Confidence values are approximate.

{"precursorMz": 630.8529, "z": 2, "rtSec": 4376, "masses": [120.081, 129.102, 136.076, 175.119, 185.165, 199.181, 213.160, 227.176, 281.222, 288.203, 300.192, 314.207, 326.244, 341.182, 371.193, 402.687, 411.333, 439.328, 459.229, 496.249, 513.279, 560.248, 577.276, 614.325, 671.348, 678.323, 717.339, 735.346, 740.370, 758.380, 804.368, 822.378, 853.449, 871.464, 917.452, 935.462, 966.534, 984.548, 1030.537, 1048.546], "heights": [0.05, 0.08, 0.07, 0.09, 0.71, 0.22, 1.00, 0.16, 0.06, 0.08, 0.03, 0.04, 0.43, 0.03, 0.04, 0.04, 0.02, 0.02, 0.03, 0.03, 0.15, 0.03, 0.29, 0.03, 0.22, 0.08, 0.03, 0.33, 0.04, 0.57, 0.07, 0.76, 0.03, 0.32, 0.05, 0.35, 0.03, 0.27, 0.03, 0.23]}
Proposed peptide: VILLSGTPAM[Oxidation]SR
Estimated confidence: probable
Molecular formula: C54H97N15O17S | Calculated monoisotopic mass: 1259.6908 Da | Intensity explained: 92% | Cleavages seen: 7 of 11 | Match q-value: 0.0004
Explained peaks:
b(2): 213.160
y(8): 822.378
a(2): 185.165
y(8)-CH4SO: 758.380
b(3): 326.244
y(9): 935.462
y(7): 735.346
y(9)-CH4SO: 871.464
y(5): 577.276
y(10)-CH4SO: 984.548
y(10): 1048.546
y(7)-CH4SO: 671.348
int(IL-CO): 199.181
int(IL): 227.176
y(5)-CH4SO: 513.279
y(1): 175.119
y(6): 678.323
y(8)-H2O: 804.368
y(9)-H2O: 917.452
y(8)-H2O++: 402.687
int(LLS): 314.207
y(9)-H2O++: 459.229
y(10)-H2O: 1030.537
y(6)-CH4SO: 614.325
y(7)-H2O: 717.339
y(5)-NH3: 560.248
a(4): 411.333
b(4): 439.328

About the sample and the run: The sample comes from Homo sapiens. Recorded for this sample: strain: MDA-MB-231; material: cell lysate; extract: RNA pull-down with biotinylated antisense probe, on-bead tryptic digest. Proteins were proteolysed with trypsin. The spectra come from Orbitrap Exploris 480, and fragmentation was by HCD.